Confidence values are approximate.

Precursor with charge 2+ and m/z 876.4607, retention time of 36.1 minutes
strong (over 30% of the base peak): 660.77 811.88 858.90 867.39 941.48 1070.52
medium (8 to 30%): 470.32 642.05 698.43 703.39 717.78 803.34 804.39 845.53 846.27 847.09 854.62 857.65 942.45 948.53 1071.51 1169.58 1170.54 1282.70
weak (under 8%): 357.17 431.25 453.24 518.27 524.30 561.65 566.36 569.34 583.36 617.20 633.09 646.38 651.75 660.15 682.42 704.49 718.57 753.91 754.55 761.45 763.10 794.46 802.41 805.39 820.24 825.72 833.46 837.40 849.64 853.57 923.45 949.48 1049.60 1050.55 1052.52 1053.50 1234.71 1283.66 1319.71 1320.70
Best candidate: LNEILVEHTGQSQQR
Probability: 99%
Modifications: none
Molecular formula: C73H122N24O26
Error: +6.1 ppm
Matched intensity: 60%
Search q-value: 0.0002
From protein: ATP-dependent Clp protease proteolytic subunit (clpP, A0A1E7YVN8)
Organism: Acidithiobacillus caldus
Peak identities:
mz,ion
431.25,y(3)
518.27,y(4)
646.38,y(5)
703.39,y(6)
804.39,y(7)
941.48,y(8)
1070.52,y(9)
1169.58,y(10)
1282.70,y(11)
642.05,y(11) 2+
698.43,y(12) 2+
763.10,y(13) 2+
357.17,b(3)
470.32,b(4)
583.36,b(5)
682.42,b(6)
948.53,b(8)
1049.60,b(9)
1234.71,b(11)
923.45,y(8)-H2O
1052.52,y(9)-H2O
453.24,b(4)-NH3
566.36,b(5)-NH3
794.46,b(7)-NH3
867.39,prec-H2O 2+
704.49,y(6) isotope
805.39,y(7) isotope
942.45,y(8) isotope
949.48,b(8) isotope
1050.55,b(9) isotope
1071.51,y(9) isotope
1170.54,y(10) isotope
1283.66,y(11) isotope

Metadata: Organism(s): Acidithiobacillus caldus. Reference proteome of the acidophilic sulfur-oxidising bacterium Acidithiobacillus caldus grown axenically in continuous culture, part of a biomining project studying planktonic and biofilm cells of single and mixed acidophile cultures on chalcopyrite. The sample: strain: DSM 8584; genome: GCF_000175575.2; setting: axenic continuous culture, 38 °C; medium: Mackintosh basal salt medium with 5 mM potassium tetrathionate, pH 2.0. The protease used was trypsin. Note that the data were acquired on LTQ Orbitrap Elite with CID fragmentation. Fragment masses are of low resolution, good to about 0.5 m/z.